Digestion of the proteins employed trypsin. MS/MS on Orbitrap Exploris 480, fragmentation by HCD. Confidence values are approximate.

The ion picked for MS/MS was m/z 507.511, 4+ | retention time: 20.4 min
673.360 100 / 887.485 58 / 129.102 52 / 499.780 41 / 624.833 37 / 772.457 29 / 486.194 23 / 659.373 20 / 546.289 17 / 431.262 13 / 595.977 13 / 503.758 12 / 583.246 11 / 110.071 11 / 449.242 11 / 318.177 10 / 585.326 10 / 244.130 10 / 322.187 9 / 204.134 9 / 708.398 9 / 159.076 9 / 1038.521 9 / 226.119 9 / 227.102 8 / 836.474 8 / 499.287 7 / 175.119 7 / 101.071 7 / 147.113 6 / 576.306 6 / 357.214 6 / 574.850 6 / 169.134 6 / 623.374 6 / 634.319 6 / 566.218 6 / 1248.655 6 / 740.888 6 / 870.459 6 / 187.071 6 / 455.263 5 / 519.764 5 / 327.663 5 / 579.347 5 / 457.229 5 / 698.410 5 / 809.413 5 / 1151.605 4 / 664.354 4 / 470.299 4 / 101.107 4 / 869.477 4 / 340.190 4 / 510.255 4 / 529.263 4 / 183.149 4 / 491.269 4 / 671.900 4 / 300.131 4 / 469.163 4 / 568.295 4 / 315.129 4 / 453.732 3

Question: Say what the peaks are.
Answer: 175.119 (y1+) | 322.187 (y2+) | 226.119 (y3++) | 1038.521 (y8+) | 519.764 (y8++) | 1151.605 (y9+) | 576.306 (y9++) | 1248.655 (y10+) | 624.833 (y10++) | 673.360 (y11++) | 449.242 (y11+++) | 187.071 (b2+) | 315.129 (b3+) | 486.194 (b5+) | 583.246 (b6+) | 664.354 (y11-H2O++) | 469.163 (b5-NH3+) | 566.218 (b6-NH3+) | 159.076 (a2+) | 300.131 (internal QGN) | 510.255 (internal PPLSD) | 101.071 (immonium Q) | 101.107 (immonium K)

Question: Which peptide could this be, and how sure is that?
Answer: DAQGNPVPPLSDKEKEFR (confidence 99%)
Probably co-isolated: KDLLDINGK, 2+, precursor 508.29. Ions: 147.113 (y1+) | 204.134 (y2+) | 244.130 (b2+) | 318.177 (y3+) | 357.214 (b3+) | 431.262 (y4+) | 470.299 (b4+) | 546.289 (y5+) | 585.326 (b5+) | 659.373 (y6+) | 698.410 (b6+) | 772.457 (y7+) | 869.477 (b8+) | 887.485 (y8+)